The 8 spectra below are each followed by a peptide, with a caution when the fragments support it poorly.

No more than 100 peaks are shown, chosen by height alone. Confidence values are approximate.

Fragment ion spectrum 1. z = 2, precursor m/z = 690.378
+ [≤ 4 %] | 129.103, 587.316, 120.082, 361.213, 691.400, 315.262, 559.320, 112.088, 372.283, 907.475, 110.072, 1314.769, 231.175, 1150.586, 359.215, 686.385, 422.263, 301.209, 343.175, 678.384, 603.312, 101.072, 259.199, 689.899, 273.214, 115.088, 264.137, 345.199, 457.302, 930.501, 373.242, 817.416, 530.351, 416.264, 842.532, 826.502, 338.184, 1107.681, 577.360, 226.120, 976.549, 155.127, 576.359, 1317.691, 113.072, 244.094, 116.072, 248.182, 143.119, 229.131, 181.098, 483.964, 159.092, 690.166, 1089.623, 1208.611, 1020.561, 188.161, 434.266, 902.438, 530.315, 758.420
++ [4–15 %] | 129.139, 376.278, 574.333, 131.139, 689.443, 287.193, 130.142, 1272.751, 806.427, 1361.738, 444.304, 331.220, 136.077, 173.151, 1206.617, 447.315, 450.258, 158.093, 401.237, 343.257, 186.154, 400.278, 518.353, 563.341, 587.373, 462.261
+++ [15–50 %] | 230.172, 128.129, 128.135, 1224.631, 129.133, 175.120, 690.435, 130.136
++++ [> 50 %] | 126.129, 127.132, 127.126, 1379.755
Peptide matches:
1. (tmt)-GYIQDTLNAR (confident)
Assigned peaks: 101.072 immonium Q, 112.088 immonium R-NH3, 126.129 reporter ion, 127.126 reporter ion, 127.132 reporter ion, 128.129 reporter ion, 128.135 reporter ion, 129.133 reporter ion, 129.139 reporter ion, 130.136 reporter ion, 130.142 reporter ion, 131.139 reporter ion, 136.077 immonium Y, 158.093 y1-NH3, 175.120 y1, 229.131 y2-NH3, 230.172 whole tag, 231.175 whole tag isotope, 259.199 a1, 287.193 b1, 343.175 y3-NH3, 422.263 a2, 450.258 b2, 563.341 b3, 574.333 y5, 806.427 b5, 817.416 y7, 907.475 b6, 930.501 y8, 1020.561 b7, 1379.755 p

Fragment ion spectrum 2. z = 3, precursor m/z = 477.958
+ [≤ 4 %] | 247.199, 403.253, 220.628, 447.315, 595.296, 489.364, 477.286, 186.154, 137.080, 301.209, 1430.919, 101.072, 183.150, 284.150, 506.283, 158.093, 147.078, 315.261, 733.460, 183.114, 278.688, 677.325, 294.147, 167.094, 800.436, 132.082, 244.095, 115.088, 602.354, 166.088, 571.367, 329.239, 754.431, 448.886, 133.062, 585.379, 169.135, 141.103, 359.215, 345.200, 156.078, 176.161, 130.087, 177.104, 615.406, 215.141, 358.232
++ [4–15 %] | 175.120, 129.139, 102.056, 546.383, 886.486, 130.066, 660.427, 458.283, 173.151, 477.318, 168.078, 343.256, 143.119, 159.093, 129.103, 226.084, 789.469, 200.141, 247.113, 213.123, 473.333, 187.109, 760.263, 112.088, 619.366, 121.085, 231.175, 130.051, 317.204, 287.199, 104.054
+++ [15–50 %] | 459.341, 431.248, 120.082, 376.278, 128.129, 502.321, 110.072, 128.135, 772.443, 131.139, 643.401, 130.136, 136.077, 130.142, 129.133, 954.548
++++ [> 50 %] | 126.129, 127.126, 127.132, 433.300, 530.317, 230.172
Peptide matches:
1. (tmt)-SNVIENLGK(tmt) (confident)
Assigned peaks: 102.056 immonium E, 126.129 reporter ion, 127.126 reporter ion, 127.132 reporter ion, 128.129 reporter ion, 128.135 reporter ion, 129.133 reporter ion, 129.139 reporter ion, 130.136 reporter ion, 130.142 reporter ion, 131.139 reporter ion, 226.084 internal-EN-H2O, 230.172 whole tag, 231.175 whole tag isotope, 244.095 internal-EN, 317.204 b1, 376.278 y1, 403.253 a2, 431.248 b2, 433.300 y2, 502.321 a3, 530.317 b3, 546.383 y3, 615.406 a4, 643.401 b4, 660.427 y4, 754.431 b5-H2O, 772.443 b5, 789.469 y5, 886.486 b6

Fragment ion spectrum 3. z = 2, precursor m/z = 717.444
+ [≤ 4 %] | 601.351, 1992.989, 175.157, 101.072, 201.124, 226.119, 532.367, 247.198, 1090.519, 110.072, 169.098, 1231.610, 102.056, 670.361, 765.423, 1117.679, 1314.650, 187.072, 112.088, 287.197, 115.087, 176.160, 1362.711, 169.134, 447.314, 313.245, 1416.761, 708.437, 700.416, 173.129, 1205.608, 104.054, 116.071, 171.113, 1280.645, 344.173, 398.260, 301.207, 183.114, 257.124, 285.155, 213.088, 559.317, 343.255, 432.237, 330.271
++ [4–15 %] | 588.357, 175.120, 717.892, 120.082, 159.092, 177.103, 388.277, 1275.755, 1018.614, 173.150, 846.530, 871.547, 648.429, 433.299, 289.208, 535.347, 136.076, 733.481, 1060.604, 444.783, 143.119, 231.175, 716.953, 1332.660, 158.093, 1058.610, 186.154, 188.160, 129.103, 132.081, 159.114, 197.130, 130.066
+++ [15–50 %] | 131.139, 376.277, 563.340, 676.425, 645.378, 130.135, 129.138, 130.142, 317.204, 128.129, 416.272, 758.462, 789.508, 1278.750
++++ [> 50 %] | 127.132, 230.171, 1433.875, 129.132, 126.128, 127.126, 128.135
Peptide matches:
1. (tmt)-SVFIIGPDK(tmt) (tentative)
2. (tmt)-SVFLIGPDK(tmt) (tentative)
Assigned peaks under the best match: 120.082 immonium F, 126.128 reporter ion, 127.126 reporter ion, 127.132 reporter ion, 128.129 reporter ion, 128.135 reporter ion, 129.132 reporter ion, 129.138 reporter ion, 130.135 reporter ion, 130.142 reporter ion, 131.139 reporter ion, 143.119 internal-IG-CO, 171.113 internal-IG, 213.088 internal-PD, 230.171 whole tag, 231.175 whole tag isotope, 289.208 a1, 317.204 b1, 376.277 y1, 388.277 a2, 398.260 b2-H2O, 416.272 b2, 535.347 a3, 563.340 b3, 588.357 y3, 645.378 y4, 648.429 a4, 676.425 b4, 708.437 p-H2O++, 758.462 y5, 789.508 b5, 846.530 b6, 871.547 y6, 1018.614 y7, 1058.610 b8, 1117.679 y8, 1433.875 p

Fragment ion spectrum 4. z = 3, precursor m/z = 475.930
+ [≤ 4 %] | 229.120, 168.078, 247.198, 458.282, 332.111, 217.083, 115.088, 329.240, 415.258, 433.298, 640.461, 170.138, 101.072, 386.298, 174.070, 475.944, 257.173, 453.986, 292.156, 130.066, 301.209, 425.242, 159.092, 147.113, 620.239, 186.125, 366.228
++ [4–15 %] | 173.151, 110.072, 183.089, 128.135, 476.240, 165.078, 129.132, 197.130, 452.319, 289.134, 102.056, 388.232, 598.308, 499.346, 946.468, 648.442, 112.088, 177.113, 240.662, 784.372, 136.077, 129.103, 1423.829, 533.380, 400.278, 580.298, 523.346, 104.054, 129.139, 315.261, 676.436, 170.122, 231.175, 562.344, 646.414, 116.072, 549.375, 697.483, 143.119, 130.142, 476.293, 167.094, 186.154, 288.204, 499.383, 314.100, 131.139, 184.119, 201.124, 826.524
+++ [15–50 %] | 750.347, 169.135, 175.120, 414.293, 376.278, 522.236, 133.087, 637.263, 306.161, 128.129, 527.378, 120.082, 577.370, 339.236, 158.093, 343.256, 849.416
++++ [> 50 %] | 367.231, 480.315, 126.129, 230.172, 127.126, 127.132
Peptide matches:
1. (tmt)-HIPVLDSEMR (confident)
Assigned peaks: 102.056 immonium E, 104.054 immonium M, 110.072 immonium H, 112.088 immonium R-NH3, 126.129 reporter ion, 127.126 reporter ion, 127.132 reporter ion, 128.129 reporter ion, 128.135 reporter ion, 129.132 reporter ion, 129.139 reporter ion, 130.142 reporter ion, 131.139 reporter ion, 158.093 y1-NH3, 169.135 internal-PV-CO, 170.138 internal-PV-CO isotope, 175.120 y1, 184.119 b1++, 197.130 internal-PV, 201.124 internal-LD-CO, 217.083 internal-SE, 229.120 internal-LD, 230.172 whole tag, 231.175 whole tag isotope, 240.662 b2++, 289.134 y2-NH3, 306.161 y2, 314.100 internal-DSE-H2O, 332.111 internal-DSE, 339.236 a1, 367.231 b1, 425.242 internal-PVLD, 452.319 a2, 480.315 b2, 522.236 y4, 549.375 a3, 577.370 b3, 620.239 y5-NH3, 637.263 y5, 648.442 a4, 676.436 b4, 750.347 y6, 849.416 y7, 946.468 y8

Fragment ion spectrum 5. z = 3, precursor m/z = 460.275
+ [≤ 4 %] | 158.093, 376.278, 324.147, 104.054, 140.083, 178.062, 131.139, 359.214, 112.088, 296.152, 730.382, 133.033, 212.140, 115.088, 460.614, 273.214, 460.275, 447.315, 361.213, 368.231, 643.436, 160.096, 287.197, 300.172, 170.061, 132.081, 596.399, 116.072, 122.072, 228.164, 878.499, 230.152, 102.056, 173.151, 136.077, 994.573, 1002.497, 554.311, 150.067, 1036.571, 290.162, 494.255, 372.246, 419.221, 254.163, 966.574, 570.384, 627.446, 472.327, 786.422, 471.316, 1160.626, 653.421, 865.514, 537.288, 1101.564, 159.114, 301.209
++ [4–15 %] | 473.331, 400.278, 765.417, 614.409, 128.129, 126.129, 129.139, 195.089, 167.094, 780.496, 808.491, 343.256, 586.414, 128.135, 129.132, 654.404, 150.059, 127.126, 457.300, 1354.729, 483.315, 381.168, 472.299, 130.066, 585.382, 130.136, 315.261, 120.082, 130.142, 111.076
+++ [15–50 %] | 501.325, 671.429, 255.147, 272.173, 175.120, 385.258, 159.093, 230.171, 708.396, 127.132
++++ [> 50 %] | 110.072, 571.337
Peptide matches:
1. (tmt)-LGTIGHWLPR (confident)
Assigned peaks: 110.072 immonium H, 111.076 immonium H isotope, 112.088 immonium R-NH3, 126.129 reporter ion, 127.126 reporter ion, 127.132 reporter ion, 128.129 reporter ion, 128.135 reporter ion, 129.132 reporter ion, 129.139 reporter ion, 130.136 reporter ion, 130.142 reporter ion, 131.139 reporter ion, 158.093 y1-NH3, 159.093 immonium W, 160.096 immonium W isotope, 167.094 internal-GH-CO, 175.120 y1, 195.089 internal-GH, 230.171 whole tag, 254.163 y2-H2O, 255.147 y2-NH3, 272.173 y2, 296.152 internal-HW-CO, 300.172 internal-WL, 315.261 a1, 324.147 internal-HW, 343.256 b1, 368.231 y3-NH3, 381.168 internal-GHW, 385.258 y3, 400.278 b2, 473.331 a3, 483.315 b3-H2O, 494.255 internal-IGHW, 501.325 b3, 554.311 y4-NH3, 571.337 y4, 586.414 a4, 596.399 b4-H2O, 614.409 b4, 643.436 a5, 653.421 b5-H2O, 671.429 b5, 708.396 y5, 765.417 y6, 780.496 a6, 808.491 b6, 878.499 y7, 966.574 a7, 994.573 b7, 1036.571 y9

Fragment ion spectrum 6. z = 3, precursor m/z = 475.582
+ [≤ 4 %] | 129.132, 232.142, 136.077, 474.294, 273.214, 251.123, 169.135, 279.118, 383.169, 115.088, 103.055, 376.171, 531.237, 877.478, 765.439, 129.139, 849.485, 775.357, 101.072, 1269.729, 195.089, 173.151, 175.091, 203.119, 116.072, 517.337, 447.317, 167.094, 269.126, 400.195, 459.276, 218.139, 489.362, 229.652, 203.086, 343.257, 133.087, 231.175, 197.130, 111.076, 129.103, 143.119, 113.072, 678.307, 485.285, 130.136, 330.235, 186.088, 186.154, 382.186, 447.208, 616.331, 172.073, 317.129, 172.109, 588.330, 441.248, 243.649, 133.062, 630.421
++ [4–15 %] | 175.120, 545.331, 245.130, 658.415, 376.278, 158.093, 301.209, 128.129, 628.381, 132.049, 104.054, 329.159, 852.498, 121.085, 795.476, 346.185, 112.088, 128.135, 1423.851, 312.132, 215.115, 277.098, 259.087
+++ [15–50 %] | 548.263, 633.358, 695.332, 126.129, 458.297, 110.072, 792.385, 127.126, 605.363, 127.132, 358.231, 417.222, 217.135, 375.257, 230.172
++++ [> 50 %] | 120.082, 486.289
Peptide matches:
1. (tmt)-AGQFPFMANGR (confident)
Assigned peaks: 101.072 immonium Q, 104.054 immonium M, 112.088 immonium R-NH3, 120.082 immonium F, 121.085 immonium F isotope, 126.129 reporter ion, 127.126 reporter ion, 127.132 reporter ion, 128.129 reporter ion, 128.135 reporter ion, 129.132 reporter ion, 129.139 reporter ion, 130.136 reporter ion, 158.093 y1-NH3, 172.073 internal-NG, 175.091 internal-MA-CO, 175.120 y1, 186.088 internal-GQ, 203.086 internal-MA, 215.115 y2-NH3, 217.135 internal-FP-CO, 218.139 internal-FP-CO isotope, 230.172 whole tag, 231.175 whole tag isotope, 232.142 y2, 245.130 internal-FP, 251.123 internal-FM-CO, 273.214 a1, 279.118 internal-FM, 301.209 b1, 317.129 internal-MAN, 329.159 y3-NH3, 330.235 a2, 346.185 y3, 358.231 b2, 376.171 internal-PFM, 400.195 y4-NH3, 417.222 y4, 447.208 internal-PFMA, 458.297 a3, 486.289 b3, 531.237 y5-NH3, 548.263 y5, 605.363 a4, 616.331 b4-NH3, 633.358 b4, 678.307 y6-NH3, 695.332 y6, 775.357 y7-NH3, 792.385 y7, 849.485 a6, 877.478 b6

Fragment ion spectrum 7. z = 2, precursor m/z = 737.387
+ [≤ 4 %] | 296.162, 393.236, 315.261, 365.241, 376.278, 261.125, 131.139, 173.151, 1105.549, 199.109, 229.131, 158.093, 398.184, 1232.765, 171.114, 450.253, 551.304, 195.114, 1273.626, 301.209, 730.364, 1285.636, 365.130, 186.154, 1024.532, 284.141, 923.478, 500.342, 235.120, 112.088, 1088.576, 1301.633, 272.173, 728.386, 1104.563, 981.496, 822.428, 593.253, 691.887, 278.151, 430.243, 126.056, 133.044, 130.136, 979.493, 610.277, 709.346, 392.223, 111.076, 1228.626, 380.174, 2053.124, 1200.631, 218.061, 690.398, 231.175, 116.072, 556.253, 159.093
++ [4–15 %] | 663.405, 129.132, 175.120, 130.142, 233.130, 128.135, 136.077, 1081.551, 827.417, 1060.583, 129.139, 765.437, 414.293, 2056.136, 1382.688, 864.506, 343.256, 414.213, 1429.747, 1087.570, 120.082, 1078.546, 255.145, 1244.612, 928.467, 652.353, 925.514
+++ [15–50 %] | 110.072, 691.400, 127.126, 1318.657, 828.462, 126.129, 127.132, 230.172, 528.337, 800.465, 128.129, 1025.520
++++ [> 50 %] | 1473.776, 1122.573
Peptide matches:
1. (tmt)-YGTTLVC(cam)GFAR (fairly confident)
Assigned peaks: 112.088 immonium R-NH3, 120.082 immonium F, 126.129 reporter ion, 127.126 reporter ion, 127.132 reporter ion, 128.129 reporter ion, 128.135 reporter ion, 129.132 reporter ion, 129.139 reporter ion, 130.136 reporter ion, 130.142 reporter ion, 131.139 reporter ion, 133.044 immonium C(cam), 136.077 immonium Y, 158.093 y1-NH3, 175.120 y1, 229.131 y2-NH3, 230.172 whole tag, 231.175 whole tag isotope, 365.241 a1, 393.236 b1, 450.253 b2, 551.304 b3, 593.253 y5-NH3, 610.277 y5, 652.353 b4, 709.346 y6, 728.386 p-H2O++, 765.437 b5, 822.428 y7, 864.506 b6, 923.478 y8, 1024.532 b7, 1081.551 b8, 1200.631 a9, 1228.626 b9, 1473.776 p

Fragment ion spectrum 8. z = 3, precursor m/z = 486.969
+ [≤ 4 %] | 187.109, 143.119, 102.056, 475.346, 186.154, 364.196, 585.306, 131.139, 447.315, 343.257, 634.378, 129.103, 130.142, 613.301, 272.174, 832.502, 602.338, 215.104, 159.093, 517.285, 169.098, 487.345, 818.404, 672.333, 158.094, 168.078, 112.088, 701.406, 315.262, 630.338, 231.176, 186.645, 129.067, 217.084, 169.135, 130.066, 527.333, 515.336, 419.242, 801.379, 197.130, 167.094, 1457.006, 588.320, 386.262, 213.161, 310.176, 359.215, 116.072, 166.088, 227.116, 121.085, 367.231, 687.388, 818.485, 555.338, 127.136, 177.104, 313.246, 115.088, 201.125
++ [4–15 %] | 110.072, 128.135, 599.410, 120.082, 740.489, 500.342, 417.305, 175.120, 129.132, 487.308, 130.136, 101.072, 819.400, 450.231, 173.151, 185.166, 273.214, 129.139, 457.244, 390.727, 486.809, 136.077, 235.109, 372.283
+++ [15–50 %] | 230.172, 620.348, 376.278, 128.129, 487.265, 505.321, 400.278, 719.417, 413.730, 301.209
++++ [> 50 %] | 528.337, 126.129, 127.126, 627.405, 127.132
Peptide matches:
1. (tmt)-AVQVIVDEK(tmt) (confident)
Assigned peaks: 101.072 immonium Q, 102.056 immonium E, 126.129 reporter ion, 127.126 reporter ion, 127.132 reporter ion, 127.136 reporter ion, 128.129 reporter ion, 128.135 reporter ion, 129.132 reporter ion, 129.139 reporter ion, 130.136 reporter ion, 130.142 reporter ion, 131.139 reporter ion, 185.166 internal-VI-CO, 187.109 internal-VD-CO, 213.161 internal-VI, 215.104 internal-VD, 230.172 whole tag, 231.176 whole tag isotope, 273.214 a1, 301.209 b1, 372.283 a2, 376.278 y1, 400.278 b2, 487.308 y2-H2O, 500.342 a3, 505.321 y2, 528.337 b3, 599.410 a4, 602.338 y3-H2O, 620.348 y3, 627.405 b4, 701.406 y4-H2O, 719.417 y4, 740.489 b5, 832.502 y5

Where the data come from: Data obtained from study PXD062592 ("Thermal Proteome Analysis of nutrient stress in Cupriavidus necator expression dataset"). The sample material stems from Cupriavidus necator H16. Cleaved with trypsin. Instrument for these spectra: Q Exactive. Note that fragments of known charge are reported as if singly charged.